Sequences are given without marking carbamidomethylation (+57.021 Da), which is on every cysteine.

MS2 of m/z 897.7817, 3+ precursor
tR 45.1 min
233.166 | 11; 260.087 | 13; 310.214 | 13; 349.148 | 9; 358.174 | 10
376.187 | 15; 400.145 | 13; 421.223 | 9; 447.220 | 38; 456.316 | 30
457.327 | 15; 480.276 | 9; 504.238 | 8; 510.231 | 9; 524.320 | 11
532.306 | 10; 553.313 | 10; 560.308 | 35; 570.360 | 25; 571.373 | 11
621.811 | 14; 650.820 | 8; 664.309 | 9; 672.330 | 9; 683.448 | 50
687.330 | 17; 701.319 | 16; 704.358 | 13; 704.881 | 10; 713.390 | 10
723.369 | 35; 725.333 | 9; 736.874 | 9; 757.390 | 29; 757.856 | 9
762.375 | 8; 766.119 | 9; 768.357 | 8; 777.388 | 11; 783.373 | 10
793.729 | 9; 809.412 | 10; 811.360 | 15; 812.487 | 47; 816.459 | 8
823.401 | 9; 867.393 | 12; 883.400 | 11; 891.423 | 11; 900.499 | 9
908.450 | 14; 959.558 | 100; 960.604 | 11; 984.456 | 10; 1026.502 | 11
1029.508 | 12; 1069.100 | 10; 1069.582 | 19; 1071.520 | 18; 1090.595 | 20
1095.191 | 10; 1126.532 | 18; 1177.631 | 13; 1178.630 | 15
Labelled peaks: y8 at 959.558; y6 at 683.448; y7 at 812.487; b4 at 447.220; b5 at 560.308; b6 at 723.369; y4 at 456.316; y5 at 570.360; y9 at 1090.595; b9 at 1071.520; y10 M+1 at 1178.630; b3 at 376.187; b8 at 908.450; int. GSD at 260.087; int. PVL at 310.214; y10 at 1177.631; a2 at 233.166; b8-NH3 at 891.423; b3-H2O at 358.174; y8^2 at 480.276; int. YNA at 349.148
ID: FIDALYNAYIGSDASMFEINPVLK
How sure: 99%
Formula: C125H187N27O37S
Calculated monoisotopic mass: 2690.3302 Da
Precursor error: -2.6 ppm
Bond coverage: 13 of 23
Protein: Succinate--CoA ligase [ADP-forming] subunit beta (sucC, A0AAC9CYZ6)
Measured neutral mass: 2690.323 Da
Order not fixed by the main ion series: F1-D3, N7-A8, I10-A14, P21-K24

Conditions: Organism of origin: Flavobacterium sp. F52. Experimental condition: strain: DSM2064 (UW101); material: whole cells; medium: minimal A medium with xyloglucan. Enzyme used for proteolysis: trypsin. Instrument for these spectra: Orbitrap Fusion.